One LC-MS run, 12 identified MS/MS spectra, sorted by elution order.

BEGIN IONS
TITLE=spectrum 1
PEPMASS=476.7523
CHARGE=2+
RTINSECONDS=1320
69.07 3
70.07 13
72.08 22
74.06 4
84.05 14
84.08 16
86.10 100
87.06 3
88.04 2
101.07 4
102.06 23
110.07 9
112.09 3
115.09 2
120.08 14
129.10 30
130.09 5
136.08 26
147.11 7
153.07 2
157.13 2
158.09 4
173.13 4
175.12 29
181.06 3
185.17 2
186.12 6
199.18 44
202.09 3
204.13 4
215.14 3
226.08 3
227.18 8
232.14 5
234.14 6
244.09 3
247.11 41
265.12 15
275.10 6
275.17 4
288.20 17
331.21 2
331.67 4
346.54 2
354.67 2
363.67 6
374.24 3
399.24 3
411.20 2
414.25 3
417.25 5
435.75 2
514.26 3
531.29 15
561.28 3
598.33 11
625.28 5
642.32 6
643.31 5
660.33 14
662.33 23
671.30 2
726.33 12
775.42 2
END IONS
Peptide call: IITM(ox)M(ox)VGR
Estimated confidence: 0.99
Error: +2.0 ppm
Intensity explained: 44%
Organism: Moorella thermoacetica
Interpreted peaks:
- 175.12: y1
- 232.14: y2
- 331.21: y3
- 625.28: y5
- 726.33: y6
- 363.67: y6(2+)
- 227.18: b2
- 158.09: y1-NH3
- 414.25: y4-CH4SO
- 561.28: y5-CH4SO
- 662.33: y6-CH4SO
- 331.67: y6-CH4SO(2+)
- 354.67: y6-H2O(2+)
- 775.42: y7-CH4SO
- 411.20: y7-H2O(2+)
- 199.18: a2
- 72.08: immonium V
- 74.06: immonium T
- 86.10: immonium L/I
- 112.09: immonium R-NH3

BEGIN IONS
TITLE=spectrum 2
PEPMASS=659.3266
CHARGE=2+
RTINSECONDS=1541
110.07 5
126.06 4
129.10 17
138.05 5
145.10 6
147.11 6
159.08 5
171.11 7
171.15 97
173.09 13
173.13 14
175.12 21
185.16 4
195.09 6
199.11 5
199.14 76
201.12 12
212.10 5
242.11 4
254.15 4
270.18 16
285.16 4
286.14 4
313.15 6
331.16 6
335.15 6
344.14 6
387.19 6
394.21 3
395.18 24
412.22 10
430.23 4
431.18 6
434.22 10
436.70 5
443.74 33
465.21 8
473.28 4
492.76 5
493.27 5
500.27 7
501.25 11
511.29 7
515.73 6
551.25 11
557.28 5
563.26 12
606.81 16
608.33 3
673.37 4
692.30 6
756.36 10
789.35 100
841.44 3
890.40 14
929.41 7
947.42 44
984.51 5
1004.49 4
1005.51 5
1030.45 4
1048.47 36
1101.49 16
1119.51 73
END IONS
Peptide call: VVATGTPEEVC(cam)R
Estimated confidence: 0.99
Error: -0.6 ppm
Intensity explained: 71%
Interpreted peaks:
- 175.12: y1
- 335.15: y2
- 434.22: y3
- 563.26: y4
- 692.30: y5
- 789.35: y6
- 395.18: y6(2+)
- 890.40: y7
- 947.42: y8
- 1048.47: y9
- 1119.51: y10
- 199.14: b2
- 270.18: b3
- 436.70: y7-H2O(2+)
- 929.41: y8-H2O
- 465.21: y8-H2O(2+)
- 515.73: y9-H2O(2+)
- 1101.49: y10-H2O
- 551.25: y10-H2O(2+)
- 511.29: b6-H2O
- 171.15: a2
- 145.10: internal AT-CO
- 159.08: internal TG
- 171.11: internal VA
- 173.09: internal AT
- 199.11: internal TP
- 331.16: internal ATGT

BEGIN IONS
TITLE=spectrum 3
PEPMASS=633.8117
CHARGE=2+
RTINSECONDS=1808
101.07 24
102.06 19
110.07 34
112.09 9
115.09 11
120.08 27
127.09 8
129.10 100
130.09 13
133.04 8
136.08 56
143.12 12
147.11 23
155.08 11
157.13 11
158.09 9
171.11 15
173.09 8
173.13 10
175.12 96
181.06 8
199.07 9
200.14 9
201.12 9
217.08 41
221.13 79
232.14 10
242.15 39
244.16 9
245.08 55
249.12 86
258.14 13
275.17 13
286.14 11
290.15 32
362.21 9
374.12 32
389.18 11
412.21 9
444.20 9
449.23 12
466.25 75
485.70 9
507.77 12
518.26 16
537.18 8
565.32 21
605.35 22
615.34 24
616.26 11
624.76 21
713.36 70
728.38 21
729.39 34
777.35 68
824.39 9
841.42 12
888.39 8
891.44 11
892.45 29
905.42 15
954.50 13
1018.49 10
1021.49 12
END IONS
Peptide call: TFIQPTQEM(ox)R
Estimated confidence: 0.90
Error: +1.1 ppm
Intensity explained: 37%
Interpreted peaks:
- 175.12: y1
- 777.35: y6
- 389.18: y6(2+)
- 905.42: y7
- 1018.49: y8
- 249.12: b2
- 362.21: b3
- 158.09: y1-NH3
- 713.36: y6-CH4SO
- 841.42: y7-CH4SO
- 888.39: y7-NH3
- 444.20: y7-H2O(2+)
- 954.50: y8-CH4SO
- 221.13: a2
- 101.07: immonium Q
- 102.06: immonium E
- 112.09: immonium R-NH3
- 120.08: immonium F

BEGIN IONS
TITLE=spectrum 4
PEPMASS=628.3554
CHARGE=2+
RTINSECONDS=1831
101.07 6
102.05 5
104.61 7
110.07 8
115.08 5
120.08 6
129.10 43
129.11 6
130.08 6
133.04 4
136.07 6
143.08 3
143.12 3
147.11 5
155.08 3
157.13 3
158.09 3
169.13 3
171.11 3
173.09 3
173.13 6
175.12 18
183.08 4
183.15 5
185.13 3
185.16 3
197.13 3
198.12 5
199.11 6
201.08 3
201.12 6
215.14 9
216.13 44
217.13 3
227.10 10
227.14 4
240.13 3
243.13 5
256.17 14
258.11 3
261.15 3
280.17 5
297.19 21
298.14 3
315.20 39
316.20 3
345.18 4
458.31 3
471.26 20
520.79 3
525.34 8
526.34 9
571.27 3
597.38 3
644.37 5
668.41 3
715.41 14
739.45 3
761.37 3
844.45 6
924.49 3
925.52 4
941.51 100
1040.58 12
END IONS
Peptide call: SKVPEAGEVLAR
Estimated confidence: 0.99
Error: +2.4 ppm
Intensity explained: 55%
Interpreted peaks:
- 175.12: y1
- 458.31: y4
- 644.37: y6
- 715.41: y7
- 844.45: y8
- 941.51: y9
- 471.26: y9(2+)
- 1040.58: y10
- 520.79: y10(2+)
- 216.13: b2
- 315.20: b3
- 158.09: y1-NH3
- 198.12: b2-H2O
- 199.11: b2-NH3
- 297.19: b3-H2O
- 227.10: internal PE

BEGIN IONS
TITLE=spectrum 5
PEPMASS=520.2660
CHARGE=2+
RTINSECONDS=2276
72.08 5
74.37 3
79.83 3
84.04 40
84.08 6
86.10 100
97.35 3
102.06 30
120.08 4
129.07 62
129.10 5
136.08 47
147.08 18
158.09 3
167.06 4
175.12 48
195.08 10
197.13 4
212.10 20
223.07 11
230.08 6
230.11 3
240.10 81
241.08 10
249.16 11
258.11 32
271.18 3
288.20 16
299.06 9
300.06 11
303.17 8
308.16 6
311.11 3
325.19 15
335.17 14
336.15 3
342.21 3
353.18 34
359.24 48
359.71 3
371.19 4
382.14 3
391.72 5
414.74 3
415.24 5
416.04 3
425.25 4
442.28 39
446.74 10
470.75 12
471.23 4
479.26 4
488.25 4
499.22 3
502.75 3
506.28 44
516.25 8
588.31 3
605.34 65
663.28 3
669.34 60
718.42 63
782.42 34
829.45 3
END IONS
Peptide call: EQLYM(ox)AIR
Estimated confidence: 0.99
Error: +0.6 ppm
Intensity explained: 75%
Interpreted peaks:
- 175.12: y1
- 288.20: y2
- 359.24: y3
- 506.28: y4
- 669.34: y5
- 335.17: y5(2+)
- 782.42: y6
- 391.72: y6(2+)
- 258.11: b2
- 371.19: b3
- 158.09: y1-NH3
- 271.18: y2-NH3
- 342.21: y3-NH3
- 442.28: y4-CH4SO
- 605.34: y5-CH4SO
- 303.17: y5-CH4SO(2+)
- 718.42: y6-CH4SO
- 359.71: y6-CH4SO(2+)
- 240.10: b2-H2O
- 241.08: b2-NH3
- 353.18: b3-H2O
- 516.25: b4-H2O
- 663.28: b5-H2O
- 102.06: a1
- 230.11: a2
- 311.11: internal YM(ox)
- 382.14: internal YM(ox)A
- 84.04: immonium E-H2O
- 86.10: immonium L/I
- 136.08: immonium Y

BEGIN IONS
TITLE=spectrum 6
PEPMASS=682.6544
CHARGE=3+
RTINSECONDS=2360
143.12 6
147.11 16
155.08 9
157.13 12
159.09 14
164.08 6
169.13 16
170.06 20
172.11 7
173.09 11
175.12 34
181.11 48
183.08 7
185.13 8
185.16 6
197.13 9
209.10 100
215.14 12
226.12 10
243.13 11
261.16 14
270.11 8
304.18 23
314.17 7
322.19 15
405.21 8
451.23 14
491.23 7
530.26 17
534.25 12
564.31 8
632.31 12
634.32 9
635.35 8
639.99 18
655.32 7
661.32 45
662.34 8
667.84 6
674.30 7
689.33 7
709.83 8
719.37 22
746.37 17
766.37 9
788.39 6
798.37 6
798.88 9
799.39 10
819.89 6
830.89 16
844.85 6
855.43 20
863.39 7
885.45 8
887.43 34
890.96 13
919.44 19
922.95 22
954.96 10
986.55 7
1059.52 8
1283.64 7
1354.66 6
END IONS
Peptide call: HAIELAWDRGNVEM(ox)M(ox)NK
Estimated confidence: 0.99
Error: -2.2 ppm
Intensity explained: 52%
Interpreted peaks:
- 147.11: y1
- 261.16: y2
- 798.37: y13(2+)
- 919.44: y15(2+)
- 954.96: y16(2+)
- 209.10: b2
- 322.19: b3
- 451.23: b4
- 226.12: b4(2+)
- 564.31: b5
- 635.35: b6
- 632.31: b11(2+)
- 746.37: b13(2+)
- 819.89: b14(2+)
- 491.23: y4-CH4SO
- 766.37: y13-CH4SO(2+)
- 887.43: y15-CH4SO(2+)
- 922.95: y16-CH4SO(2+)
- 304.18: b3-H2O
- 181.11: a2
- 661.32: parent-CH4SO(3+)
- 314.17: internal AIE
- 159.09: immonium W

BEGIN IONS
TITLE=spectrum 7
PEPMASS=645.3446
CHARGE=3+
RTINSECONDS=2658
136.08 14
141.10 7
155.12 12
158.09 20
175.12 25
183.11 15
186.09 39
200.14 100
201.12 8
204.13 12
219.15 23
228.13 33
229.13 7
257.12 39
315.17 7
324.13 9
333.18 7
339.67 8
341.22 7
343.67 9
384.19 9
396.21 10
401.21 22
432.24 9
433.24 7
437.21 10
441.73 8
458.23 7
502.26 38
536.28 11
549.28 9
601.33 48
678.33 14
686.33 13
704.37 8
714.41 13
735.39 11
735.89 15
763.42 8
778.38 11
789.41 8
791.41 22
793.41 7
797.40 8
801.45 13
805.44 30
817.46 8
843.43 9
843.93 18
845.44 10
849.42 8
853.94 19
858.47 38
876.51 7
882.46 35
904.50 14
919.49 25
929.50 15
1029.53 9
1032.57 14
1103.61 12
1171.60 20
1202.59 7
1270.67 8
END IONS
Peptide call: NILGEHVNQAGSLVTPER
Estimated confidence: 0.90
Error: +5.3 ppm
Intensity explained: 53%
Interpreted peaks:
- 175.12: y1
- 401.21: y3
- 502.26: y4
- 601.33: y5
- 714.41: y6
- 801.45: y7
- 858.47: y8
- 929.50: y9
- 1171.60: y11
- 1270.67: y12
- 704.37: y13(2+)
- 797.40: y15(2+)
- 853.94: y16(2+)
- 228.13: b2
- 341.22: b3
- 763.42: b7
- 158.09: y1-NH3
- 384.19: y3-NH3
- 845.44: y16-NH3(2+)
- 1202.59: b12-H2O
- 200.14: a2
- 183.11: internal SL-H2O
- 201.12: internal SL
- 257.12: internal QAG
- 324.13: internal GEH
- 437.21: internal LGEH

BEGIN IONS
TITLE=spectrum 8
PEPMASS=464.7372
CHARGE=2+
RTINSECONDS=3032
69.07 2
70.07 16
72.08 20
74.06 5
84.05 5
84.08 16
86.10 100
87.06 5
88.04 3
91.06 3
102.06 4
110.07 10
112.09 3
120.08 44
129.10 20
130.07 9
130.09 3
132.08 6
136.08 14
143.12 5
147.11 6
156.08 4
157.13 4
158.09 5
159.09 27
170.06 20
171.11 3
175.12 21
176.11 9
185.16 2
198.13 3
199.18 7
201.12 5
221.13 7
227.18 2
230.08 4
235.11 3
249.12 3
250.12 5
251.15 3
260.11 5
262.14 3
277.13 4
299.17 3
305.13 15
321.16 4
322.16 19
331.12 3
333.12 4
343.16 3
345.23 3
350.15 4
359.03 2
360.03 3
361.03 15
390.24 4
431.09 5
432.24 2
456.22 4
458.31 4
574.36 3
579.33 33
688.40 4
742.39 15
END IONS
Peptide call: WYLGAYR
Estimated confidence: 0.95
Error: -0.5 ppm
Intensity explained: 43%
Interpreted peaks:
- 175.12: y1
- 579.33: y5
- 742.39: y6
- 350.15: b2
- 158.09: y1-NH3
- 321.16: y2-NH3
- 322.16: a2
- 456.22: parent-NH3(2+)
- 143.12: internal LG-CO
- 171.11: internal LG
- 235.11: internal AY
- 86.10: immonium L/I
- 112.09: immonium R-NH3
- 136.08: immonium Y
- 159.09: immonium W

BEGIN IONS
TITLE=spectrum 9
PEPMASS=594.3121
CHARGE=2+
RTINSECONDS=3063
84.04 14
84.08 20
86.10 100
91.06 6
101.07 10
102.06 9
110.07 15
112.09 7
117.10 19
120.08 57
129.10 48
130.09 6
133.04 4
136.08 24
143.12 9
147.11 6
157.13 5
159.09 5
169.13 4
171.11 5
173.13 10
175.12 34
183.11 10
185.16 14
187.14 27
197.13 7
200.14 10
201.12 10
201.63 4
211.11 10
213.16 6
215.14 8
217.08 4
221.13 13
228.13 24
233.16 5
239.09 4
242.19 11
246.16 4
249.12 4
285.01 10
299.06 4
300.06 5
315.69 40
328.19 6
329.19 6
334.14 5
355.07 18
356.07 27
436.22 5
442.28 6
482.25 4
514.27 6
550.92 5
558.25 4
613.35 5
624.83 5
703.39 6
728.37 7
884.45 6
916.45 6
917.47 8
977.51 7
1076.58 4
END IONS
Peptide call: (pyro)-QLAFDVEARR
Estimated confidence: 0.90
Error: +0.1 ppm
Intensity explained: 39%
Interpreted peaks:
- 175.12: y1
- 315.69: y5(2+)
- 482.25: y8(2+)
- 1076.58: y9
- 558.25: b5
- 514.27: y4-NH3
- 613.35: y5-NH3
- 728.37: y6-NH3
- 84.04: a1
- 197.13: a2
- 334.14: internal AFD
- 86.10: immonium L/I
- 101.07: immonium Q
- 102.06: immonium E
- 112.09: immonium R-NH3
- 120.08: immonium F

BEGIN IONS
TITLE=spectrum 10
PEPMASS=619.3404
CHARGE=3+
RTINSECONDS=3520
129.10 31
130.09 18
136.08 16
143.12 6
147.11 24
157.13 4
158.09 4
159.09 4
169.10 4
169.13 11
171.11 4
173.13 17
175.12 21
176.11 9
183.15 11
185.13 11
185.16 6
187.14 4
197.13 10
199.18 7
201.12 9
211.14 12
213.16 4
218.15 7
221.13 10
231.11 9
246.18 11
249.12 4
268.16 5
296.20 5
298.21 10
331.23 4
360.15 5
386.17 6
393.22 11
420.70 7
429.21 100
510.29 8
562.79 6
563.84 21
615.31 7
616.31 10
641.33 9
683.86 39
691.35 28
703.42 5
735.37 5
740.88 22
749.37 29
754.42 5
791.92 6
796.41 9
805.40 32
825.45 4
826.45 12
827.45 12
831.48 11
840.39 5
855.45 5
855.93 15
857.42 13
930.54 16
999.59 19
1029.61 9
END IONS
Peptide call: NRDRTVDPAVLEMLVK
Estimated confidence: 0.90
Error: +0.4 ppm
Intensity explained: 42%
Interpreted peaks:
- 147.11: y1
- 246.18: y2
- 999.59: y9
- 386.17: b3
- 857.42: b7
- 429.21: b7(2+)
- 562.79: b10(2+)
- 683.86: b12(2+)
- 749.37: b13(2+)
- 855.45: b15(2+)
- 129.10: y1-H2O
- 130.09: y1-NH3
- 840.39: b7-NH3
- 420.70: b7-NH3(2+)
- 268.16: internal PAV
- 510.29: internal PAVLE
- 641.33: internal PAVLEM

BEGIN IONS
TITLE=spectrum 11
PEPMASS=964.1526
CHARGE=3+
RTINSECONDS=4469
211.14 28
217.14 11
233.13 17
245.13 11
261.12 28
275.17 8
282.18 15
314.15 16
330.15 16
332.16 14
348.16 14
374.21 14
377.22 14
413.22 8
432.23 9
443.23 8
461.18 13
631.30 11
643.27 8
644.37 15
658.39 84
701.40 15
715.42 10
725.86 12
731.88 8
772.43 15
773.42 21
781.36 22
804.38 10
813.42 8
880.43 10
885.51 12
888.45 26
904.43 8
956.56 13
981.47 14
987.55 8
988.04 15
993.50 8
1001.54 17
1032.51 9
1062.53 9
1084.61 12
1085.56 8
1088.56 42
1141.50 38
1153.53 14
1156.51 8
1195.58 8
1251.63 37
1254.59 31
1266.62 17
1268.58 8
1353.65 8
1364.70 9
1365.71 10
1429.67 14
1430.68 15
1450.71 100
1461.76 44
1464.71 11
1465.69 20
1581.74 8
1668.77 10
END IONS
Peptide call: AYKPAIAYDC(cam)IYPLYSIDDPALMVK
Estimated confidence: 0.99
Error: +0.9 ppm
Intensity explained: 39%
Interpreted peaks:
- 377.22: y3
- 658.39: y6
- 773.42: y7
- 888.45: y8
- 1001.54: y9
- 1088.56: y10
- 1251.63: y11
- 1364.70: y12
- 1461.76: y13
- 644.37: b6
- 715.42: b7
- 993.50: b9
- 1153.53: b10
- 1266.62: b11
- 1429.67: b12
- 443.23: b4-NH3
- 282.18: internal PAI
- 374.21: internal IYP
- 413.22: internal PALM
- 1430.68: b12 13C

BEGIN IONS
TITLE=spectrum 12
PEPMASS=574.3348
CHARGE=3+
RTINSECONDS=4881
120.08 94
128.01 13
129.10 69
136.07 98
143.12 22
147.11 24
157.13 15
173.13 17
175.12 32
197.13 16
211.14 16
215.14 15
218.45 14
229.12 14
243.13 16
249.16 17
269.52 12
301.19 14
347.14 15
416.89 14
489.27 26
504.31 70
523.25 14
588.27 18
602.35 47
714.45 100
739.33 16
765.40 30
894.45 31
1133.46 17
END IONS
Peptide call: KYVLPLLEYLDQVK
Estimated confidence: 0.99
Error: +0.8 ppm
Intensity explained: 62%
Organism: Moorella thermoacetica
Interpreted peaks:
- 147.11: y1
- 489.27: y4
- 602.35: y5
- 765.40: y6
- 894.45: y7
- 504.31: b4
- 301.19: b5(2+)
- 714.45: b6
- 129.10: y1-H2O
- 211.14: internal LP
- 215.14: internal LE-CO
- 229.12: internal LD
- 243.13: internal LE
- 136.07: immonium Y

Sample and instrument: Origin (species): Moorella thermoacetica ATCC 39073. Recorded for this sample: strain: ATCC 39073; material: spores; treatment: sporulation at 55 °C; medium: meat liver agar; extract: total spore protein extract. Protein cleavage by trypsin. These are HCD spectra acquired on Exactive Plus.